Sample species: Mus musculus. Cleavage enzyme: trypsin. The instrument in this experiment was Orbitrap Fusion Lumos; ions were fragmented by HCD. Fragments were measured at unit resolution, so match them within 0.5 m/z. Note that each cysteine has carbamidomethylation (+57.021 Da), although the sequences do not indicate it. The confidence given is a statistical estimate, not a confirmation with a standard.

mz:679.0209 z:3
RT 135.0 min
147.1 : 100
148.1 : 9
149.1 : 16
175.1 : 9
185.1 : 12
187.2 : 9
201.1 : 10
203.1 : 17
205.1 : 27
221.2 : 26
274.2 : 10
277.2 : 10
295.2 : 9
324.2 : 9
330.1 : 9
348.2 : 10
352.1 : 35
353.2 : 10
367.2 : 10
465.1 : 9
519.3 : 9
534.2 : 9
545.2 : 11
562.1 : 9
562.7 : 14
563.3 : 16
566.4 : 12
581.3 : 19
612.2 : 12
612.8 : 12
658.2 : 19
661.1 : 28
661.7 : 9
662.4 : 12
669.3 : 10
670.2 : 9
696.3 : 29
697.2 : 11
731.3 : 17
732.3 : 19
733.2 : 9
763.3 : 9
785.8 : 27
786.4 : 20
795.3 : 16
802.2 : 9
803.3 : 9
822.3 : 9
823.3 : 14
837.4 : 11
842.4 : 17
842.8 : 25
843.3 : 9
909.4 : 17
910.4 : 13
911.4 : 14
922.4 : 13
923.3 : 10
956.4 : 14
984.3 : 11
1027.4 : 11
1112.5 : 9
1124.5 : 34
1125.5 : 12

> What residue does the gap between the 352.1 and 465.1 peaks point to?
Delta = 113.0; match: leucine or isoleucine (L/I) (residue mass 113.1).

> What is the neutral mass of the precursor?
The neutral mass is 2034.041 Da, from (m/z − 1.00728) × 3.

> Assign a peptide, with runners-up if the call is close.
1. M(ox)GFLSFLVSQNVDGLHVR [0.99]

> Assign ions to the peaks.
352.1 -> b(3)+, 1124.5 -> y(10)+, 696.3 -> y(6)+, 205.1 -> b(2)+, 785.8 -> y(14)++, 581.3 -> y(5)+, 842.4 -> y(15)++, 909.4 -> y(8)+, 795.3 -> y(7)+, 562.7 -> y(10)++, 911.4 -> b(8)+, 1125.5 -> y(10)+ isotope, 697.2 -> y(6)+ isotope, 353.2 -> b(3)+ isotope, 274.2 -> y(2)+, 669.3 -> y(12)++, 324.2 -> a(3)+, 519.3 -> y(9)++, 175.1 -> y(1)+, 465.1 -> b(4)+

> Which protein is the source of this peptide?
NAD-dependent protein deacylase sirtuin-6 (Sirt6, P59941), residues 104 to 121.